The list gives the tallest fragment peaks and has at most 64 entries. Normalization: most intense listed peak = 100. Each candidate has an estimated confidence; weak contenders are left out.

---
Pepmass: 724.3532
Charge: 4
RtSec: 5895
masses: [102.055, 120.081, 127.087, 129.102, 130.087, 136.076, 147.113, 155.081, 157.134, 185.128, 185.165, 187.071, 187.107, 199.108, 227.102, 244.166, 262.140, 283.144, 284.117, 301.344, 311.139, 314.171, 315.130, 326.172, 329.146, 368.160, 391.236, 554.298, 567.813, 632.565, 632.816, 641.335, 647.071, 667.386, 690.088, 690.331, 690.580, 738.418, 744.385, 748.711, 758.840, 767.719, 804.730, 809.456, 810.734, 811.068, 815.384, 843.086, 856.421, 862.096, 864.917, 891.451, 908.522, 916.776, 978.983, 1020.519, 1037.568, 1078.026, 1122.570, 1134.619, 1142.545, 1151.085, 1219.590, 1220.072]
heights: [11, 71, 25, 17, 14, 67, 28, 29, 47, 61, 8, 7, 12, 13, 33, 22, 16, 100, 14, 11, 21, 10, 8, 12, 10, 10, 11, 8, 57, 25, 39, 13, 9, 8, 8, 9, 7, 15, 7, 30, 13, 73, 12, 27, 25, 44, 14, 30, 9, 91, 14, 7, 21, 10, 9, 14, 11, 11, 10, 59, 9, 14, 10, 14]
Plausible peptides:
- FYGPEGPYGVFAGRDASRGLATFCLDK [strong]
PTMs: none
Explained intensity: 59%
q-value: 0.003
Organism: Mus musculus
Neutral mass: 2893.384 Da
Annotation: 102.055 [imm. E], 120.081 [imm. F], 127.087 [internal GP-CO], 129.102 [y1-H2O], 130.087 [y1-NH3], 136.076 [imm. Y], 147.113 [y1], 155.081 [internal GP], 187.071 [internal EG], 199.108 [internal PE-CO], 227.102 [internal PE], 262.140 [y2], 283.144 [a2], 311.139 [b2], 368.160 [b3], 632.565 [y24^4], 632.816 [y12-NH3^2], 641.335 [y12^2], 690.331 [y13-NH3^2], 748.711 [y21^3], 767.719 [y22^3], 810.734 [y23^3], 811.068 [y23^3+i], 843.086 [y24^3], 862.096 [y25^3], 916.776 [b26^3], 1122.570 [y21^2], 1151.085 [y22^2]
Probable second peptide in the scan: ALEPEVAALYFPK (2+, m/z 724.40): 185.128 [b2], 244.166 [y2], 314.171 [b3], 391.236 [y3], 554.298 [y4], 667.386 [y5], 738.418 [y6], 809.456 [y7], 908.522 [y8], 1037.568 [y9], 1134.619 [y10]

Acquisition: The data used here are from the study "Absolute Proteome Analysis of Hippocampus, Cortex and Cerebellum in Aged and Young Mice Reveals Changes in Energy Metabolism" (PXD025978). Taxon: Mus musculus. Recorded for this sample: strain: C57BL/10J; extract: SDS lysate, MED FASP LysC and trypsin digest. Peptides were produced with trypsin as the protease. Data were collected with HCD fragmentation on Q Exactive HF.